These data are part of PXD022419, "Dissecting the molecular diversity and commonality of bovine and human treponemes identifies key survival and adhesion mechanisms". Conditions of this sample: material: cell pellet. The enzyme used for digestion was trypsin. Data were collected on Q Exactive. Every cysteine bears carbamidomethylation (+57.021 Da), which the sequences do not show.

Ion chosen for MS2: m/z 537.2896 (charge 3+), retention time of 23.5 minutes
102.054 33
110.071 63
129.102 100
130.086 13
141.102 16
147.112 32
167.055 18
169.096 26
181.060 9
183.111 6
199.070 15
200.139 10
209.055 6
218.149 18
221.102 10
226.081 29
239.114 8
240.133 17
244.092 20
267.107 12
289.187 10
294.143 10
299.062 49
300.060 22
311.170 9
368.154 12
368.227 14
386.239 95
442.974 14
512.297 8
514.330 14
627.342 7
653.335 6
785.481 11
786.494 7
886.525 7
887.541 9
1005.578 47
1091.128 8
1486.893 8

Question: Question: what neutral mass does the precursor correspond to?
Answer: The value is 1608.847 Da, the product of (m/z − 1.00728) and 3.

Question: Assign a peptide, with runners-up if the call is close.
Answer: ENITEHTATVKPAAK
Conf.: 0.99

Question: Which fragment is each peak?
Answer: 102.054 a1 | 110.071 imm H | 129.102 y1-H2O | 130.086 y1-NH3 | 141.102 internal PA-CO | 147.112 y1 | 169.096 internal PA | 200.139 y2-H2O | 218.149 y2 | 221.102 internal HT-H2O | 226.081 b2-H2O | 239.114 internal HT | 240.133 internal PAA | 244.092 b2 | 267.107 internal EH | 289.187 y3 | 368.154 internal TEH | 368.227 y4-H2O | 386.239 y4 | 512.297 y10^2 | 514.330 y5 | 627.342 y12^2 | 785.481 y8 | 886.525 y9 | 1005.578 y10-H2O

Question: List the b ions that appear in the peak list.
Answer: b2.

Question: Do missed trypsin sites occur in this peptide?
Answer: Missed sites: 0.